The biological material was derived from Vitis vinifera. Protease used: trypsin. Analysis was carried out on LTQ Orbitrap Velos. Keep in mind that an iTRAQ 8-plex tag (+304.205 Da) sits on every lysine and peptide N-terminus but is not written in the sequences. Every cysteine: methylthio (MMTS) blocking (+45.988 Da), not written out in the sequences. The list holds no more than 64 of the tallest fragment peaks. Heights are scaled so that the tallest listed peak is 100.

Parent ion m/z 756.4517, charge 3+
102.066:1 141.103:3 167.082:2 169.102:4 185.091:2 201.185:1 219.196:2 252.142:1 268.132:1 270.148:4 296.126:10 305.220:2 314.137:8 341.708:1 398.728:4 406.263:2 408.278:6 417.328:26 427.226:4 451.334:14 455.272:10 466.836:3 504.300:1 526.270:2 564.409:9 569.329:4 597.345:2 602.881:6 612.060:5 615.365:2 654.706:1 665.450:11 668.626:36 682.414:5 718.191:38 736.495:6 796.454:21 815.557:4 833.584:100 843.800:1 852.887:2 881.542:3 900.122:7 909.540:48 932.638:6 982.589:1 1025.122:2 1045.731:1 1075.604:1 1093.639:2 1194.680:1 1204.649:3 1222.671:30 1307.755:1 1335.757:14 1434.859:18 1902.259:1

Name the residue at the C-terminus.
That is lysine (K).

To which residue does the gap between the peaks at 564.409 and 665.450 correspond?
The observed gap, 101.041, agrees with the residue mass of threonine (T), 101.048.

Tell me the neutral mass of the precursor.
It comes to 2266.333 Da, via (m/z − 1.00728) × 3.

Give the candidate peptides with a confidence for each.
TYLNLPSEIVPATLK
Posterior probability: 99%

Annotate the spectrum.
141.103,int. PA-CO
167.082,int. PS-H2O
169.102,int. PA
185.091,int. PS
270.148,int. PAT
296.126,int. PSE-H2O
305.220,whole tag
314.137,int. PSE
406.263,b1
408.278,y5-H2O^2
427.226,int. LPSE
564.409,y2
569.329,b2
665.450,y3
682.414,b3
736.495,y4
796.454,b4
881.542,a5
909.540,b5
1075.604,b7-H2O
1093.639,b7
1194.680,a8
1204.649,b8-H2O
1222.671,b8
1307.755,a9
1335.757,b9

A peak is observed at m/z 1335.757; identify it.
m/z: 1335.757 | Ion: b9 | Description: the first 9 residues (TYLNLPSEI), charge 1+